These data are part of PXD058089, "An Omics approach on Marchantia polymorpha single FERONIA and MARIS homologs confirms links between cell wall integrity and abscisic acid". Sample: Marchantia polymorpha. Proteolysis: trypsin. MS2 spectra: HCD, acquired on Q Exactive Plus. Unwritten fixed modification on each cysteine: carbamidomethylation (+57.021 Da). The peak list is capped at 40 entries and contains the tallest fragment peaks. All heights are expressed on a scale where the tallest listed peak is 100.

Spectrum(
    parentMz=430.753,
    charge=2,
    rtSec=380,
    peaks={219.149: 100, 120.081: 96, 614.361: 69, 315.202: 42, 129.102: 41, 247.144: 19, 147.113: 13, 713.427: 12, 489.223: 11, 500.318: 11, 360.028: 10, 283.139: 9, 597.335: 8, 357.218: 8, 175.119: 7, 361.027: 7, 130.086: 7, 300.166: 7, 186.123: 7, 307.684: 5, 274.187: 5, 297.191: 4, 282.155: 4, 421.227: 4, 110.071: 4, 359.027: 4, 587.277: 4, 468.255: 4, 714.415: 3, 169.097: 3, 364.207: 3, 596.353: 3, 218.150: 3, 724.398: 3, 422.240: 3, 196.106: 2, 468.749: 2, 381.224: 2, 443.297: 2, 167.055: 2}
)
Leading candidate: FVNGKPAK
Match confidence: secure, 99%
Modifications: none
Elemental formula: C40H65N11O10
Calculated mass: 859.4916 Da
Matched intensity: 83%
Protein: Photosystem II reaction center Psb28 protein (AXG93_903s1130, A0A176W136)
Taxon: Marchantia polymorpha
Measured neutral mass: 859.491 Da
Order taken from the database: none
Ion assignments: 120.081 Imm-F; 129.102 y1-H2O; 130.086 y1-NH3; 147.113 y1; 169.097 int. PA; 186.123 int. GK; 218.150 y2; 219.149 a2; 247.144 b2; 297.191 y3-H2O; 300.166 int. NGK; 307.684 y6++; 315.202 y3; 357.218 y7++; 422.240 prec-NH3++; 443.297 y4; 500.318 y5; 597.335 y6-NH3; 614.361 y6; 713.427 y7